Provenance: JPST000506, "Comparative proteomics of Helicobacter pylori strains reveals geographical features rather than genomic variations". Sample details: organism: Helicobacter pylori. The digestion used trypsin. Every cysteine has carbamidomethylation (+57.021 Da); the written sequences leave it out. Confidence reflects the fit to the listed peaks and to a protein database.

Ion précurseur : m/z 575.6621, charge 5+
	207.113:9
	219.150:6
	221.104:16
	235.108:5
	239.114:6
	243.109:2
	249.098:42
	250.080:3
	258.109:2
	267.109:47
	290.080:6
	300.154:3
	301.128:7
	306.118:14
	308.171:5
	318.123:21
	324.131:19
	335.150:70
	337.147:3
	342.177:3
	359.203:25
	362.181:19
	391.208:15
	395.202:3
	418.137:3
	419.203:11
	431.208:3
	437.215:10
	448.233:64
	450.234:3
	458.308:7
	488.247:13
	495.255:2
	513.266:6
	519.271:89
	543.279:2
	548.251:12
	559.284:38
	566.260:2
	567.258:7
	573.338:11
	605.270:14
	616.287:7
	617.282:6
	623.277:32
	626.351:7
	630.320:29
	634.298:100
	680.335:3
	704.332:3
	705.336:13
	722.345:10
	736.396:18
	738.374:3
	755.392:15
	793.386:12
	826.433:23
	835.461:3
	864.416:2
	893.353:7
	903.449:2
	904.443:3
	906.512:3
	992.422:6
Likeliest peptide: EHGLEGVSGLHFHTHCEQNADALCR (confidence 0.90)
PTMs: only the fixed ones
Chemical formula: C119H180N40O40S2
Precursor error: +0.7 ppm
Share of listed intensity explained: 64%
Cleavages seen: 11 of 24
Measured neutral mass: 2873.274 Da
Residues the ladder does not order: E1-H2, S8-N19, C24-R25
Peak identities: 335.150: y2, 448.233: y3, 519.271: y4, 634.298: y5, 705.336: y6, 267.109: b2, 324.131: b3, 437.215: b4, 566.260: b5, 623.277: b6, 722.345: b7, 318.123: y2-NH3, 431.208: y3-NH3, 616.287: y5-H2O, 249.098: b2-H2O, 306.118: b3-H2O, 419.203: b4-H2O, 548.251: b5-H2O, 605.270: b6-H2O, 704.332: b7-H2O, 239.114: a2, 243.109: internal QN, 258.109: internal EQ, 290.080: internal CE, 300.154: internal GLE, 308.171: internal HGL, 395.202: internal SGLH, 418.137: internal CEQ